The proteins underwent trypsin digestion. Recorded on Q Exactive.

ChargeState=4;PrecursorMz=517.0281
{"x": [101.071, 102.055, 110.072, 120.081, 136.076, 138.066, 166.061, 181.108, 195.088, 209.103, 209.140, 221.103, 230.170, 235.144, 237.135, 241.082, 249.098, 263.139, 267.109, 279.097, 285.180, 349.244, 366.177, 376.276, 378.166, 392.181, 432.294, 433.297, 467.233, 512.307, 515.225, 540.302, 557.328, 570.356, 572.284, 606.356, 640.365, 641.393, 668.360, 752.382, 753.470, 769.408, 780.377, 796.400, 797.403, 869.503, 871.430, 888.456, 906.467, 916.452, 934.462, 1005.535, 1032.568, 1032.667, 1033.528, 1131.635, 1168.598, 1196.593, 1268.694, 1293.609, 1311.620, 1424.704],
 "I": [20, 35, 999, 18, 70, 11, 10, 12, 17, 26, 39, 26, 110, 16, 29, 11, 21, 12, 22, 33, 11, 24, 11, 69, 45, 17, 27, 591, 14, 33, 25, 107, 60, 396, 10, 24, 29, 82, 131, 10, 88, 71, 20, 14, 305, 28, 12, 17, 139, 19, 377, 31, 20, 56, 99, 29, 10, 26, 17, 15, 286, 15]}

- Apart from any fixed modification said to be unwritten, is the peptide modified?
  Yes, it bears a TMT 6/10/11-plex tag on the N-terminus and a TMT 6/10/11-plex tag on K13.

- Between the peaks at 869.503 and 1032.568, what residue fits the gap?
  The spacing comes out at 163.065. That corresponds to tyrosine (Y), residue mass 163.063.

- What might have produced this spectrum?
  [+229.1629]-FYQEHVYDLAHGK[+229.1629] [99%]

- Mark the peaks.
  101.071 -> immonium Q | 102.055 -> immonium E | 110.072 -> immonium H | 120.081 -> immonium F | 136.076 -> immonium Y | 181.108 -> internal AH-CO | 195.088 -> internal HG | 209.103 -> internal AH | 209.140 -> internal HV-CO | 230.170 -> intact tag | 235.144 -> internal VY-CO | 237.135 -> internal HV | 249.098 -> internal EH-H2O | 263.139 -> internal VY | 267.109 -> internal EH | 279.097 -> internal YD | 349.244 -> a1 | 366.177 -> internal EHV | 376.276 -> y1 | 378.166 -> internal VYD | 392.181 -> internal YDL | 433.297 -> y2 | 512.307 -> a2 | 515.225 -> internal HVYD | 540.302 -> b2 | 570.356 -> y3 | 640.365 -> a3 | 641.393 -> y4 | 668.360 -> b3 | 769.408 -> a4 | 780.377 -> b4-NH3 | 797.403 -> b4 | 869.503 -> y6 | 906.467 -> a5 | 916.452 -> b5-H2O | 934.462 -> b5 | 1005.535 -> a6 | 1032.568 -> y7 | 1033.528 -> b6 | 1131.635 -> y8 | 1168.598 -> a7 | 1196.593 -> b7 | 1268.694 -> y9 | 1293.609 -> b8-H2O | 1311.620 -> b8 | 1424.704 -> b9

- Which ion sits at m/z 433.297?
  The peak at m/z 433.297 is the ion y2, which here means the last 2 residues (GK), charge 1+.

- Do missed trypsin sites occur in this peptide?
  No missed sites.